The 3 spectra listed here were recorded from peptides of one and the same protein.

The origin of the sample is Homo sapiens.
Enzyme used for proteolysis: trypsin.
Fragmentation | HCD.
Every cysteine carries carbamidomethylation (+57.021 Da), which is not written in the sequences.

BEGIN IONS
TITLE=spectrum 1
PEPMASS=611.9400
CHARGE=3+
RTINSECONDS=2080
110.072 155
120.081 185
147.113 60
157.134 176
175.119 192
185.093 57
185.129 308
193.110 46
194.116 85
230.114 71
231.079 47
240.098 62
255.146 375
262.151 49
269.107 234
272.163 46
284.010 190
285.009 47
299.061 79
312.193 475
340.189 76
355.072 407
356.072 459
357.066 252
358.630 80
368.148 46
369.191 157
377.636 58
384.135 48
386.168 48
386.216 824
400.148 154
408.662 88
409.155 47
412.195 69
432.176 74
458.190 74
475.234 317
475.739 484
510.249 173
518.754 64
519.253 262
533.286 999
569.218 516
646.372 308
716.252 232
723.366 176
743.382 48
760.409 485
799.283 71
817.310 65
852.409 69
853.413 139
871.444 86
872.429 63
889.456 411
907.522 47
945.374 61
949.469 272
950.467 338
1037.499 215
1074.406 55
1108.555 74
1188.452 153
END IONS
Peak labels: 175.119 [y1], 386.216 [y3], 533.286 [y4], 646.372 [y5], 760.409 [y6], 889.456 [y7], 269.107 [b2], 384.135 [b3], 569.218 [b5], 716.252 [b6], 358.630 [b6(2+)], 817.310 [b7], 409.155 [b7(2+)], 1074.406 [b9], 1188.452 [b10], 369.191 [y3-NH3], 743.382 [y6-NH3], 871.444 [y7-H2O], 872.429 [y7-NH3], 799.283 [b7-H2O], 400.148 [b7-H2O(2+)], 230.114 [int TQ], 110.072 [H immonium], 120.081 [F immonium]
Match: HMDGQM[Oxidation]TQENIFPNR, 0.99

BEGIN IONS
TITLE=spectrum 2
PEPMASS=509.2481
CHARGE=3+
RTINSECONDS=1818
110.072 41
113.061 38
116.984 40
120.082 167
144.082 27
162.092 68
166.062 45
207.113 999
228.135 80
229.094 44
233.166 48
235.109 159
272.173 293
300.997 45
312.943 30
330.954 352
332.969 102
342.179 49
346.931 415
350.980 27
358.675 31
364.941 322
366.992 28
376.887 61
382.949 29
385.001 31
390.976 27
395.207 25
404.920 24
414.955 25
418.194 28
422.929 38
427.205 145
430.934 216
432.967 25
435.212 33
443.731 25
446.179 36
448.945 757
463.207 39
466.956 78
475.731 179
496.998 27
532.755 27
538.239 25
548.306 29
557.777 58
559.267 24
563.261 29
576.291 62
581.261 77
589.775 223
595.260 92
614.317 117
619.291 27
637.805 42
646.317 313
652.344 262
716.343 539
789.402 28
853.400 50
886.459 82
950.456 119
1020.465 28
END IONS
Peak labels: 272.173 [y2], 619.291 [y5], 716.343 [y6], 358.675 [y6(2+)], 853.400 [y7], 427.205 [y7(2+)], 950.456 [y8], 475.731 [y8(2+)], 532.755 [y9(2+)], 589.775 [y10(2+)], 646.317 [y11(2+)], 235.109 [b2], 563.261 [b10(2+)], 652.344 [y6-CH4SO], 789.402 [y7-CH4SO], 395.207 [y7-CH4SO(2+)], 886.459 [y8-CH4SO], 443.731 [y8-CH4SO(2+)], 557.777 [y10-CH4SO(2+)], 581.261 [y10-NH3(2+)], 614.317 [y11-CH4SO(2+)], 637.805 [y11-NH3(2+)], 207.113 [a2], 228.135 [int IN], 229.094 [int NN], 342.179 [int INN], 463.207 [int NNPH], 110.072 [H immonium], 120.082 [F immonium]
Match: SFINNPHPAM[Oxidation]EPR, 0.99

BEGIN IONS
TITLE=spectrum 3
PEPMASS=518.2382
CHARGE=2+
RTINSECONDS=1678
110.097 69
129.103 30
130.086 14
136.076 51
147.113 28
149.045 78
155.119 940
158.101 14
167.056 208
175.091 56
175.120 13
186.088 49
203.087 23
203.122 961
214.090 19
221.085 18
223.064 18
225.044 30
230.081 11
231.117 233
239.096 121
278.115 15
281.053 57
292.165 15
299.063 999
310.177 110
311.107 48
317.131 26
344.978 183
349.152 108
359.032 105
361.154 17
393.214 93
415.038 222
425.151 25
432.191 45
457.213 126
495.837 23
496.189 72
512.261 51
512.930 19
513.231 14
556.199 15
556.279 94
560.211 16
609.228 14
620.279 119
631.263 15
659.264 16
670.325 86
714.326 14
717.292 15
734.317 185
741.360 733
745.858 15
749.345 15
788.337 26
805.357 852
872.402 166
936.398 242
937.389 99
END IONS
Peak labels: 147.113 [y1], 310.177 [y2], 457.213 [y3], 620.279 [y4], 734.317 [y5], 805.357 [y6], 936.398 [y7], 231.117 [b2], 129.103 [y1-H2O], 130.086 [y1-NH3], 292.165 [y2-H2O], 393.214 [y3-CH4SO], 556.279 [y4-CH4SO], 670.325 [y5-CH4SO], 717.292 [y5-NH3], 741.360 [y6-CH4SO], 788.337 [y6-NH3], 872.402 [y7-CH4SO], 203.122 [a2], 317.131 [int MAN], 349.152 [int ANY], 425.151 [int NYM[Oxidation]], 496.189 [int ANYM[Oxidation]], 136.076 [Y immonium]
Match: VMANYM[Oxidation]YK, 0.99

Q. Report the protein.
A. Mastermind-like protein 2 (MAML2, Q8IZL2).

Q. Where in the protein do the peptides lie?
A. HMDGQMTQENIFPNR (278-292), VMANYMYK (509-516), SFINNPHPAMEPR (540-552).

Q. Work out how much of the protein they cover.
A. Residues covered: 36; residues in the protein: 1156; coverage: 3%.